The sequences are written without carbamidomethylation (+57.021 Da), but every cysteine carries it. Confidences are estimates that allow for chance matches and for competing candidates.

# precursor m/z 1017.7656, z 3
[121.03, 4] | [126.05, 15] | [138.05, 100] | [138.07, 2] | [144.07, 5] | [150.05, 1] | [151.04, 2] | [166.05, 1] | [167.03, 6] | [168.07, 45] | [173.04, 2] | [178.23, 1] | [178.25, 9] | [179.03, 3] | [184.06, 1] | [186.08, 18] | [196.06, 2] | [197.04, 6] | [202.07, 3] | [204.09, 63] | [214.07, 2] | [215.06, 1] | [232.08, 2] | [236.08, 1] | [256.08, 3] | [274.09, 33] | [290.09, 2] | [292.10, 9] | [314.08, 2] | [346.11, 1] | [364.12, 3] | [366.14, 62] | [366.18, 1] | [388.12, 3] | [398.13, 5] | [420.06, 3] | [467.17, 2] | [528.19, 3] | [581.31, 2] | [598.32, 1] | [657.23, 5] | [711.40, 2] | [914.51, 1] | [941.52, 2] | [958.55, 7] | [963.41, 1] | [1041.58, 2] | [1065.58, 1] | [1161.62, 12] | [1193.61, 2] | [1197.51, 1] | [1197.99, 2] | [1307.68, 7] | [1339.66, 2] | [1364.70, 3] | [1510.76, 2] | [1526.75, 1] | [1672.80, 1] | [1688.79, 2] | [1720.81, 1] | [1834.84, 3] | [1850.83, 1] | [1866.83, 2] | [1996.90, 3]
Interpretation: TPLTANITK carrying about 2093 Da of N-glycan of unsettled composition
Match probability: 90%
Other possibilities: none
Observed mass: 3050.275 Da
Assignments: 598.32 = b6; 711.40 = b7; 138.05 = oxonium HexNAc fragment; 144.07 = oxonium HexNAc fragment; 168.07 = oxonium HexNAc-2H2O; 186.08 = oxonium HexNAc-H2O; 204.09 = oxonium HexNAc; 366.14 = oxonium HexHexNAc; 528.19 = oxonium Hex2HexNAc; 958.55 = Y0; 1161.62 = Y1; 1307.68 = Y1+Fuc; 1364.70 = Y2; 1510.76 = Y2+Fuc; 1526.75 = Y3; 1688.79 = Y4

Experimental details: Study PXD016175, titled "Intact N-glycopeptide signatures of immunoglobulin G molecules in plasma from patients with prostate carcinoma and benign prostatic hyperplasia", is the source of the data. Origin (species): Homo sapiens. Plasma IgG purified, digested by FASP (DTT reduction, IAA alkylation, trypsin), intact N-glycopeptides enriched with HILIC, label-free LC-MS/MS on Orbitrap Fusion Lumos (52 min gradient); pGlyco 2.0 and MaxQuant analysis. The sample: material: blood plasma, purified IgG; clinical group: prostate carcinoma; extract: HILIC N-glycopeptide enrichment. Protease for the digest: trypsin. Instrument used: Orbitrap Fusion Lumos. Fragmentation used: HCD.